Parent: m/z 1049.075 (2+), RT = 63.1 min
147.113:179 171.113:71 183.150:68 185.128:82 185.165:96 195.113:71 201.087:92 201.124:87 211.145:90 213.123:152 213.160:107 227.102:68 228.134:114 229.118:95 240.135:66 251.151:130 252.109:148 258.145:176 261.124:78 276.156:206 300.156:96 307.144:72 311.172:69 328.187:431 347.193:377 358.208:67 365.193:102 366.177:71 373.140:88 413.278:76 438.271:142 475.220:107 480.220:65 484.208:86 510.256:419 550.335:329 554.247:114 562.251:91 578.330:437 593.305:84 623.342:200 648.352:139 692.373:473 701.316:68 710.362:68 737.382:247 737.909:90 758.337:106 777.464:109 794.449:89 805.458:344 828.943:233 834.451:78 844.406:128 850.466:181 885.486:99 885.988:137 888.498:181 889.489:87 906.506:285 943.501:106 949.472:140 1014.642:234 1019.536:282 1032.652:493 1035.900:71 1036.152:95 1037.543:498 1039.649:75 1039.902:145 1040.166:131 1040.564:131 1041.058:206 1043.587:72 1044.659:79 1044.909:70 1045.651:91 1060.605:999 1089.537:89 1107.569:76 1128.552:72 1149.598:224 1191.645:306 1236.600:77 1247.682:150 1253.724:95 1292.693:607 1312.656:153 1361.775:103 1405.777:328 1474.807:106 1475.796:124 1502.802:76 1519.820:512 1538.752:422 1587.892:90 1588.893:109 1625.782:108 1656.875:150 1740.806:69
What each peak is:
- 147.113: y1 +K
- 276.156: y2 +E
- 347.193: y3 +A
- 510.256: y4 +Y
- 623.342: y5 +L
- 737.382: y6 +N
- 850.466: y7 +L
- 1060.605: y9 +PI
- 1191.645: y10 +M
- 1292.693: y11 +T
- 1405.777: y12 +L
- 1519.820: y13 +N
- 1656.875: y14 +H
- 828.943: y14^2
- 885.486: y15^2 +L
- 213.160: b2 +LV
- 328.187: b3 +D
- 578.330: b5 +LH
- 692.373: b6 +N
- 805.458: b7 +L
- 906.506: b8 +T
- 1037.543: b9 +M
- 1247.682: b11 +PI
- 1474.807: b13 +LN
- 737.909: b13^2
- 1587.892: b14 +L
- 794.449: b14^2
- 258.145: y2-18
- 1043.587: y9-17
- 1502.802: y13-17
- 888.498: b8-18
- 1019.536: b9-18
- 185.165: a2
- 550.335: a5
- 777.464: a7
- 1040.564: precursor-17^2
- 183.150: internal PI-28
- 201.087: internal AE
- 201.124: internal DL-28
- 211.145: internal PI
- 228.134: internal NL
- 229.118: internal DL
- 251.151: internal LH
- 252.109: internal HN
- 365.193: internal LHN
- 366.177: internal DLH
- 438.271: internal PILN
- 480.220: internal DLHN
- 885.988: y15^2 13C
- 1041.058: precursor-17^2 13C
- 1588.893: b14 13C
Proposed peptide: LVDLHNLTMPILNLYAEK [99%]
Mods: none | Calculated mass: 2096.1340 Da | Share of listed intensity explained: 67% | Cleavages seen: 15 of 17 | Source protein: Poly(3-hydroxyalkanoate) polymerase subunit PhaC (phaC, P73390) | Protein positions: 305-322 | Taxon: Synechocystis sp. | Neutral mass: 2096.135 Da | Stretches of unproven order: L1-V2, P10-I11

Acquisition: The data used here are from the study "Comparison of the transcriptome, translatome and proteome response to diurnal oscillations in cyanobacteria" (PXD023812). Species: Synechocystis sp. PCC 6803 substr. GT-I. Protease: trypsin. Instrument and fragmentation method: Q Exactive HF, HCD.